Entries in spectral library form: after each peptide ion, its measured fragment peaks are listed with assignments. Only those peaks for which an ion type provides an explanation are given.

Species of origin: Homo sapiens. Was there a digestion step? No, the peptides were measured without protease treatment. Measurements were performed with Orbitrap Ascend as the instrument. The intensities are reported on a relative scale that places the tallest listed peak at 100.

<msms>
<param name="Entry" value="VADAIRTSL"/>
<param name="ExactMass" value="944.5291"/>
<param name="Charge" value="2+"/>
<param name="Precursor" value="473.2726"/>
<masses>132.102 143.118 171.113 201.124 219.135 286.140 476.282 589.366 626.363 660.404 775.431 846.470</masses>
<heights>40 23 7 7 9 9 9 19 4 29 100 54</heights>
<ann>"y1" "a2" "b2" "y2-18" "y2" "b3" "y4" "y5" "b6" "y6" "y7" "y8"</ann>
</msms>
P(correct): 99%